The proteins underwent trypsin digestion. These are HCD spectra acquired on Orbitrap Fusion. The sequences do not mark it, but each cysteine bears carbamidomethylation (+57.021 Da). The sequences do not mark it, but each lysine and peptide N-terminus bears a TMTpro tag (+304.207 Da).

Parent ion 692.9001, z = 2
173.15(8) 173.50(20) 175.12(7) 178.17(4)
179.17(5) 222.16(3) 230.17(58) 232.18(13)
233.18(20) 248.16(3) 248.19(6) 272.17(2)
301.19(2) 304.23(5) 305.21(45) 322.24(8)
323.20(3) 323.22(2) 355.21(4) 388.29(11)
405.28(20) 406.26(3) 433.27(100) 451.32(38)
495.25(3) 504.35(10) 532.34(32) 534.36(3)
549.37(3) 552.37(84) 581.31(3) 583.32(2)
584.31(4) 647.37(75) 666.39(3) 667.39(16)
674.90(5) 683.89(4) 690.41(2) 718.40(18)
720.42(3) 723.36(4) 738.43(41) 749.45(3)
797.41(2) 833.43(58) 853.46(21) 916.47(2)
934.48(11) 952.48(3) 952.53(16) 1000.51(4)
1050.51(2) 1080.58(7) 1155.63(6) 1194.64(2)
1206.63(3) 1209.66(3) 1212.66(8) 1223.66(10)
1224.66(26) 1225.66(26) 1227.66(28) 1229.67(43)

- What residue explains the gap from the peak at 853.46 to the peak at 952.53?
  A gap of 99.07 fits valine (V), residue mass 99.07.

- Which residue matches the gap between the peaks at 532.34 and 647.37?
  With a residue mass of 115.03, aspartate (D) matches the gap of 115.03.

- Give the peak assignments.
  451.32 -> y(1) +K, 552.37 -> y(2) +T, 667.39 -> y(3) +D, 738.43 -> y(4) +A, 853.46 -> y(5) +D, 952.53 -> y(6) +V, 433.27 -> b(1) +Q, 532.34 -> b(2) +V, 647.37 -> b(3) +D, 718.40 -> b(4) +A, 833.43 -> b(5) +D, 934.48 -> b(6) +T, 534.36 -> y(2)-H2O, 720.42 -> y(4)-H2O, 916.47 -> b(6)-H2O, 405.28 -> a(1), 504.35 -> a(2), 690.41 -> a(4), 683.89 -> parent-H2O++, 305.21 -> tag ion

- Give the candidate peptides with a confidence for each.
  {"QVDADTK": "99%"}

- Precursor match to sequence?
  Taking 692.9000 as the calculated m/z, the error equals +0.1 ppm.

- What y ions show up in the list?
  y1, y2, y3, y4, y5 and y6.